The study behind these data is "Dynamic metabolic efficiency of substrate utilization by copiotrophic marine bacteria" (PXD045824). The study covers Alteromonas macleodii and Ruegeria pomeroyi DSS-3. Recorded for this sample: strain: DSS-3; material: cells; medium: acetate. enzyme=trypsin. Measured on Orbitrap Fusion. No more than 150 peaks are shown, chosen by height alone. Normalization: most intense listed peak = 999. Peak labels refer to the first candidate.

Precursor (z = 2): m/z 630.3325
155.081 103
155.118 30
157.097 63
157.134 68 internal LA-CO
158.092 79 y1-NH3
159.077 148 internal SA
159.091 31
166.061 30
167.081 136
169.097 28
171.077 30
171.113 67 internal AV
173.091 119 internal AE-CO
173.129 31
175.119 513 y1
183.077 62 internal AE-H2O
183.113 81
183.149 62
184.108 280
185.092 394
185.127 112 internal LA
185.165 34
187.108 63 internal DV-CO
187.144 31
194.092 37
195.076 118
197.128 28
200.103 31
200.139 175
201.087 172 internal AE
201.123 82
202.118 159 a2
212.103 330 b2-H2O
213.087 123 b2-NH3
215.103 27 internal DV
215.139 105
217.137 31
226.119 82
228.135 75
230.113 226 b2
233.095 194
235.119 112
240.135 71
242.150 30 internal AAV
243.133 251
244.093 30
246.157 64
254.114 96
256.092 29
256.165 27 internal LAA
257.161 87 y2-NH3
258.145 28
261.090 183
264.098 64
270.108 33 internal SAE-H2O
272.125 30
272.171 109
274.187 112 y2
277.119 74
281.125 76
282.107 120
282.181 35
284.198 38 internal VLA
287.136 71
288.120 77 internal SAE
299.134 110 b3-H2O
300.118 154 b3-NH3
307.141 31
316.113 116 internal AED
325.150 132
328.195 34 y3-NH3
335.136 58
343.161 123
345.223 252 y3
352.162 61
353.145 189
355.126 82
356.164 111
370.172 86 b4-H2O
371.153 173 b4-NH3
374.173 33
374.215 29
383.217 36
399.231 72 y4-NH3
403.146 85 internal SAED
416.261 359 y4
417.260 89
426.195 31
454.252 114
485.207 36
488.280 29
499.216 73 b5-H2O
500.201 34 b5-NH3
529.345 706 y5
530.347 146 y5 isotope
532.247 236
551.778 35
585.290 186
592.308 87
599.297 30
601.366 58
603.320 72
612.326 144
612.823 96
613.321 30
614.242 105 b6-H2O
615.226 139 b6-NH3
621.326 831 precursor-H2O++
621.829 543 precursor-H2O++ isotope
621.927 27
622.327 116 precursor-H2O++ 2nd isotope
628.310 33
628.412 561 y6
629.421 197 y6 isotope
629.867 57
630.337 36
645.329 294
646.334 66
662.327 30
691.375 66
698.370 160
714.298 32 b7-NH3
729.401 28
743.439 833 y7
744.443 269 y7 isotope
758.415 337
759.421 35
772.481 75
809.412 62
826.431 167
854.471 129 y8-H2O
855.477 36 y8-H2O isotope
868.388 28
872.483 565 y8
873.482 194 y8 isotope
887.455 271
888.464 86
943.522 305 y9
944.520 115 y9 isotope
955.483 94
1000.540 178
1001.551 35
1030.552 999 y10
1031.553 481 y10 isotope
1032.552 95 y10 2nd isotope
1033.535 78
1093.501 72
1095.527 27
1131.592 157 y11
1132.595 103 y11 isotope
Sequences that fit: {"QTSAEDVLAAVR": 0.99}
PTMs: none
Molecular formula: C52H90N16O20
Theoretical neutral mass: 1258.6517 Da
Explained intensity: 59%
Backbone bonds with an ion: 11 of 11
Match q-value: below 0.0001
Protein: ABC transporter, ATP-binding protein (SPO3847, Q5LLS4)
Protein positions: 271-282
Taxon: Ruegeria pomeroyi
Neutral mass: 1258.650 Da
Probable co-eluting peptide: EMLELINNER [z=2] - b2 261.090, b3 374.173, y4 532.247, y5 645.329, y6 758.415, y7 887.455, y8 1000.540